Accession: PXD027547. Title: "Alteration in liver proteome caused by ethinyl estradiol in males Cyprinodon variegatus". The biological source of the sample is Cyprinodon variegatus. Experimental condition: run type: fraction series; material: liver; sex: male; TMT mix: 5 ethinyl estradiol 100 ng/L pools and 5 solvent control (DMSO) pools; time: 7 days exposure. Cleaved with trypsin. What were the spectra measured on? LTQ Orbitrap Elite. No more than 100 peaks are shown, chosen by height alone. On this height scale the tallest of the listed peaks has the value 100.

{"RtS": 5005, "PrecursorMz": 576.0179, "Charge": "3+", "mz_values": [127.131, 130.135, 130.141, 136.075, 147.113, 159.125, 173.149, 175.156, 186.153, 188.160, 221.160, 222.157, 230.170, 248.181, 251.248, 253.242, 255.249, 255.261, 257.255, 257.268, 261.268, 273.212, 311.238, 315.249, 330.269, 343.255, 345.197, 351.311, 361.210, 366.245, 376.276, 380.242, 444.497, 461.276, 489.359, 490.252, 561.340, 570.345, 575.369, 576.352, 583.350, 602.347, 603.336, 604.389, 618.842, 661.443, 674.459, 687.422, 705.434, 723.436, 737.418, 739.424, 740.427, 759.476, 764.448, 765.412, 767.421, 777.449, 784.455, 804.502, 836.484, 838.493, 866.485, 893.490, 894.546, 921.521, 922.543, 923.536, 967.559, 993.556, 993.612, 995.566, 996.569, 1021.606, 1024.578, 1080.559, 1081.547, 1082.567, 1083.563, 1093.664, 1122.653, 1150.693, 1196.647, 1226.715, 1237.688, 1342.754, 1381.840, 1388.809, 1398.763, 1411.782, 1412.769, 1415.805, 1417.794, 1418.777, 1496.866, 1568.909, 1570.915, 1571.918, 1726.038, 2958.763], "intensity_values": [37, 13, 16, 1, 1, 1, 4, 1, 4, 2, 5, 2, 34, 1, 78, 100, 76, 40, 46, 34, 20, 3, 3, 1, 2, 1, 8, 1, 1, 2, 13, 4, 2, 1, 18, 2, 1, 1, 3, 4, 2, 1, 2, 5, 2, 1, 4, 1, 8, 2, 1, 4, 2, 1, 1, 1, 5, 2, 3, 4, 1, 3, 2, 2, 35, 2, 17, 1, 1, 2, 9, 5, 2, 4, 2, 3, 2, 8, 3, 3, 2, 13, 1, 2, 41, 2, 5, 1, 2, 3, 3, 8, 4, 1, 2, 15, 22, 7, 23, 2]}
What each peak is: 376.276 (y1), 489.359 (y2), 604.389 (y3), 705.434 (y4), 804.502 (y5), 967.559 (y6), 1024.578 (y7), 1381.840 (y8), 345.197 (b1), 759.476 (b3), 380.242 (b3++), 922.543 (b4), 1021.606 (b5), 1122.653 (b6), 1237.688 (b7), 687.422 (y4-H2O), 674.459 (a2), 894.546 (a4), 993.612 (a5), 570.345 (precursor-NH3+++), 1726.038 (precursor), 136.075 (imm(Y)), 230.170 (cleaved tag), 127.131 (reporter), 130.135 (reporter), 130.141 (reporter)
Top hit: [+229.1629]-DK[+229.1629]GYVTDIK[+229.1629] - very strong
Modifications: a TMT 6/10/11-plex tag on the N-terminus, a TMT 6/10/11-plex tag on K2 and a TMT 6/10/11-plex tag on K9
Molecular formula: C70[13C]12H135N14[15N]3O22
Calculated mass: 1725.0281 Da
Precursor error: +2.2 ppm
Bond coverage: 8 of 8
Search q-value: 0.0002